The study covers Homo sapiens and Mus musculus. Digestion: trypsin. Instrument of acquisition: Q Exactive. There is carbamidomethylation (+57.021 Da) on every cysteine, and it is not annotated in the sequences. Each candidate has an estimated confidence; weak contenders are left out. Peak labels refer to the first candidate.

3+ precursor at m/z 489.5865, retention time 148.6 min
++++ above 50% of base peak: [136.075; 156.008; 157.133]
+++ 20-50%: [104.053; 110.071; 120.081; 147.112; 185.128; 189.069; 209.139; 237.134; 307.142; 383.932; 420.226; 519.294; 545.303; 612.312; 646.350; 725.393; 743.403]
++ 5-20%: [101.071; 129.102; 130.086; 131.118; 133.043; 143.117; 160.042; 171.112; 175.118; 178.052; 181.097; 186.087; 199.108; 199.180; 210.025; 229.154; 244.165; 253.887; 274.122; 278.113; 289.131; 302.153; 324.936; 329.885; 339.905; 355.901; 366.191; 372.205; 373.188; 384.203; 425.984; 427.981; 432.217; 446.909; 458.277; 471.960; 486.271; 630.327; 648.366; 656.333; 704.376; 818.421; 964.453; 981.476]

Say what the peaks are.
147.11,y1
307.14,y2
420.23,y3
519.29,y4
704.38,y6
818.42,y7
981.48,y8
185.13,b2
373.19,b4
486.27,b5
129.10,y1-H2O
130.09,y1-NH3
289.13,y2-H2O
630.33,y5-NH3
964.45,y8-NH3
157.13,a2
458.28,a5
302.15,int. LMG
101.07,imm Q
104.05,imm M
133.04,imm C(cam)
136.08,imm Y

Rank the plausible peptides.
ALMGLYNGQVLCK, probability 99%

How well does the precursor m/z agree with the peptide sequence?
The error is -3.0 ppm, given a calculated m/z of 489.5880.

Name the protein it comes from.
Trifunctional enzyme subunit alpha, mitochondrial (Hadha, Q8BMS1, Mus musculus), residues 338 to 350.

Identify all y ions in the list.
y1, y2, y3, y4, y6, y7 and y8.

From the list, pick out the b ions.
b2, b4 and b5.